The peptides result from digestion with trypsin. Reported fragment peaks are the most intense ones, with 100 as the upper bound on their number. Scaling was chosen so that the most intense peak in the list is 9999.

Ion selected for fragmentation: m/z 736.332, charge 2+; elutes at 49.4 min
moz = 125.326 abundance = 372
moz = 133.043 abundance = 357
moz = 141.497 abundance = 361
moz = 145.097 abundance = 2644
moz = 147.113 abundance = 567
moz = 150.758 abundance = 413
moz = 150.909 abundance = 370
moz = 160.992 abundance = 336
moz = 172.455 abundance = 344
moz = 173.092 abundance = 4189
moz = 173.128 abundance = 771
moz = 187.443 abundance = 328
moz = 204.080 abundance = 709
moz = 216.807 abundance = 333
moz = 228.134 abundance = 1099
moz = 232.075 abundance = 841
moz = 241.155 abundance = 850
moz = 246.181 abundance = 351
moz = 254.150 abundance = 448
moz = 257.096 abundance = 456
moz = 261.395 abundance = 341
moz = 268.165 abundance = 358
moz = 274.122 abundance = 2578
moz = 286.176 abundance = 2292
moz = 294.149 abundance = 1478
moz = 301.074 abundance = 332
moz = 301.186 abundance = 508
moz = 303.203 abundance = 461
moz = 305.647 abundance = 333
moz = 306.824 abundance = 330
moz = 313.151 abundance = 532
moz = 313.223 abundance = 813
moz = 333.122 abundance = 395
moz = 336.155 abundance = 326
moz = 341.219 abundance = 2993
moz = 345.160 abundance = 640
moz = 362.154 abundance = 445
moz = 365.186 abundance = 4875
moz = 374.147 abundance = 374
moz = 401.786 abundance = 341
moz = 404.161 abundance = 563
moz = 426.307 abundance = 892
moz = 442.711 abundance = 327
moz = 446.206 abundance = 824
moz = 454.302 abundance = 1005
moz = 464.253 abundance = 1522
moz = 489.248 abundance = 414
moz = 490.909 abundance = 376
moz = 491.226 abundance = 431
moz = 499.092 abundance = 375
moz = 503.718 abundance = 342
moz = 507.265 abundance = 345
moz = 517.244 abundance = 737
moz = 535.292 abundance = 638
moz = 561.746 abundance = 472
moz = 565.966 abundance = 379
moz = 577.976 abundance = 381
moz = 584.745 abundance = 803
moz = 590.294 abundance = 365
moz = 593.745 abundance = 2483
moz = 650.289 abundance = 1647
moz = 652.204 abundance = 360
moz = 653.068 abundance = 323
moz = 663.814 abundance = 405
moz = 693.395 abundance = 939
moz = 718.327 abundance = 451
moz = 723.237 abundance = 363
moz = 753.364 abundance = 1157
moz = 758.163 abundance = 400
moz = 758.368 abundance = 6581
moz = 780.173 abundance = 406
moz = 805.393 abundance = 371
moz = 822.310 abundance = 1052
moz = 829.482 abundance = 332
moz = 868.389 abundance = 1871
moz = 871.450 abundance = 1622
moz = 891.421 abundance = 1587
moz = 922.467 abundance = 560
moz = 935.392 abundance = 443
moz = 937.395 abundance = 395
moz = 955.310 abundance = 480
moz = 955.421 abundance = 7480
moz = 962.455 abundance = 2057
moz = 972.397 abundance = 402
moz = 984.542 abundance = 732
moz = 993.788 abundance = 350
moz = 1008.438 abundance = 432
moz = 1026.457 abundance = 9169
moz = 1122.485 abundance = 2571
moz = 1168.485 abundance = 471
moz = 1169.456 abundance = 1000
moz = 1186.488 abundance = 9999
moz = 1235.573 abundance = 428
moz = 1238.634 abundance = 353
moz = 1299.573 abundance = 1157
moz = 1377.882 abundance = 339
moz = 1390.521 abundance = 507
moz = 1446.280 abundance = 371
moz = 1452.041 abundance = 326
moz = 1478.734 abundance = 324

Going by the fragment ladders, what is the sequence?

Neutral mass 1470.649 Da (precursor m/z 736.332, 2+).

Stepping through the y ions from the C-terminus, beginning from water plus a proton (19.018):
y1 147.113: +128.095 = K
y2 294.149: +147.036 = M(+15.99)
y3 365.186: +71.037 = A
y4 464.253: +99.067 = V
y5 535.292: +71.039 = A
y? 753.364: +218.072 = maybe A + M(+15.99), or M + S; order not shown
y? 868.389: +115.025 = D
y? 955.421: +87.032 = S
y? 1026.457: +71.036 = A
y? 1186.488: +160.031 = C(+57.02)
y? 1299.573: +113.085 = L/I
Interval from the last y ion to the full peptide (MH+): 172.08 = maybe A + T; order not shown

b series, N-terminal residue first, counted from a proton (1.007):
b2 173.092: +172.085 = maybe A + T; order not shown
b3 286.176: +113.084 = L/I
b4 446.206: +160.030 = C(+57.02)
b5 517.244: +71.038 = A

Sequence with mass gaps: [172.085]LC[Carbamidomethyl]ASD[218.072]AVAM[Oxidation]K. Leu and Ile weigh the same, so both are written L.

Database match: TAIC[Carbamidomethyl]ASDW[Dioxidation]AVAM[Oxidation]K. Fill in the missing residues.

TA weighs 172.085, for the gap of 172.085.
W[Dioxidation] weighs 218.069, for the gap of 218.072.
Peptide mass: 1470.648 Da (calculated).

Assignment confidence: probable
Identified fragments: 147.113 (y1), 294.149 (y2), 365.186 (y3), 464.253 (y4), 535.292 (y5), 753.364 (y6), 868.389 (y7), 955.421 (y8), 1026.457 (y9), 1186.488 (y10), 593.745 (y10++), 1299.573 (y11), 650.289 (y11++), 173.092 (b2), 286.176 (b3), 446.206 (b4), 517.244 (b5), 301.186 (y3-CH4SO), 891.421 (y8-CH4SO), 962.455 (y9-CH4SO), 1008.438 (y9-H2O), 1122.485 (y10-CH4SO), 1168.485 (y10-H2O), 1169.456 (y10-NH3), 561.746 (y10-CH4SO++), 584.745 (y10-H2O++), 1235.573 (y11-CH4SO), 268.165 (b3-H2O), 145.097 (a2), 489.248 (a5), 204.080 (int. C[Carbamidomethyl]A-CO), 232.075 (int. C[Carbamidomethyl]A), 274.122 (int. IC[Carbamidomethyl]), 345.160 (int. AIC[Carbamidomethyl]), 133.043 (immonium C(cam))